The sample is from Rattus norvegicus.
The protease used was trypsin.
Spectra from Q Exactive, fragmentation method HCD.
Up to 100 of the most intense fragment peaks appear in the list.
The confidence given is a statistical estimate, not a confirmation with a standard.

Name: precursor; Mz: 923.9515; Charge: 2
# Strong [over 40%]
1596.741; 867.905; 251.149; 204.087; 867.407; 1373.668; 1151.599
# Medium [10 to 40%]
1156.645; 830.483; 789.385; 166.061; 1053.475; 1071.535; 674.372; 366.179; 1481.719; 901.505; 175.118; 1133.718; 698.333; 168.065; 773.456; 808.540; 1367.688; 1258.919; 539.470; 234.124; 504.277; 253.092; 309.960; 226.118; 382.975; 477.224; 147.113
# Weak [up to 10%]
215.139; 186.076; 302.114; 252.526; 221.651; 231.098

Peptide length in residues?
It has 16 residues.

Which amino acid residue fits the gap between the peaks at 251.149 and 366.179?
That is a gap of 115.030, so it matches aspartate (D) (residue mass 115.027).

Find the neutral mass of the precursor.
1845.888 Da. Working: subtract the proton mass 1.00728 from the m/z, then multiply by 2.

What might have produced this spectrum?
IHDNSESYQVGLSELR - 0.99

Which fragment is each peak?
175.118 is y1, 504.277 is y4, 674.372 is y6, 773.456 is y7, 901.505 is y8, 1151.599 is y10, 1367.688 is y12, 1481.719 is y13, 1596.741 is y14, 867.407 is y15++, 251.149 is b2, 366.179 is b3, 253.092 is internal-HD, 867.905 is y15++ isotope

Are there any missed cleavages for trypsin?
None present.

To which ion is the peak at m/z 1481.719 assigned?
The ion y13 accounts for m/z 1481.719: the last 13 residues (NSESYQVGLSELR), charge 1+.